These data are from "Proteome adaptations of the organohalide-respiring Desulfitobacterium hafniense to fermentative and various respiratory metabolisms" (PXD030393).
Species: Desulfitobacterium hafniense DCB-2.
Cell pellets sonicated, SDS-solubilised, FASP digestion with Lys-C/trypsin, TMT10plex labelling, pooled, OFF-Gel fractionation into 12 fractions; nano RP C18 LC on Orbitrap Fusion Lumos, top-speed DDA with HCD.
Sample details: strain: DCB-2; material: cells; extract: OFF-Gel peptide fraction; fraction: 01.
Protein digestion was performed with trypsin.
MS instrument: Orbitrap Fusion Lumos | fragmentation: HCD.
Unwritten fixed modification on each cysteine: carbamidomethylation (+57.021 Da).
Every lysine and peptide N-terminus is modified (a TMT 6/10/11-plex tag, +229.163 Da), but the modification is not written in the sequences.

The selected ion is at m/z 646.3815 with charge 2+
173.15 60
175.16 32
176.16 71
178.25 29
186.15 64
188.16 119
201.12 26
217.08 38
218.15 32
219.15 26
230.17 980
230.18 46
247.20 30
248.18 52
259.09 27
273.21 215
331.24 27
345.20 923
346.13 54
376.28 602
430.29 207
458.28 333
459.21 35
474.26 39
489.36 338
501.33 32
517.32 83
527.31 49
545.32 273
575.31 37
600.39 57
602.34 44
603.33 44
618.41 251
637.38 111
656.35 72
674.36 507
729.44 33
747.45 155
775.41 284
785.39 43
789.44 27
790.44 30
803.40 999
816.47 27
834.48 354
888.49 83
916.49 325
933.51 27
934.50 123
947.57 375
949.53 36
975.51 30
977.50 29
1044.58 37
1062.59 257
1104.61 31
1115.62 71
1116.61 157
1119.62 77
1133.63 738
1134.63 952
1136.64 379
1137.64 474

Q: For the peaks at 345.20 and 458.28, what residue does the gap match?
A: The step is 113.08; leucine or isoleucine (L/I) has residue mass 113.08 and matches it.

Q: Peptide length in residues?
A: Length: 7 residues.

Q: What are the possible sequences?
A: DLSEEIK
Certainty: confident
Other contenders: none

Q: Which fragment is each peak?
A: 376.28 y1, 489.36 y2, 618.41 y3, 747.45 y4, 834.48 y5, 947.57 y6, 345.20 b1, 458.28 b2, 545.32 b3, 674.36 b4, 803.40 b5, 916.49 b6, 600.39 y3-H2O, 729.44 y4-H2O, 816.47 y5-H2O, 527.31 b3-H2O, 656.35 b4-H2O, 785.39 b5-H2O, 430.29 a2, 517.32 a3, 775.41 a5, 888.49 a6, 637.38 prec-H2O^2+, 201.12 internal LS, 217.08 internal SE, 259.09 internal EE, 346.13 internal SEE, 459.21 internal LSEE, 230.17 whole tag

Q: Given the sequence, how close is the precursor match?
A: The calculated m/z is 646.3791, so the error is +3.7 ppm.

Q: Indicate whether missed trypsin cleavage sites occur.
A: No missed sites.

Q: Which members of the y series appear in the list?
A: y1, y2, y3, y4, y5 and y6.

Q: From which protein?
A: UvrABC system protein A (uvrA, B8FYX7), residues 187 to 193.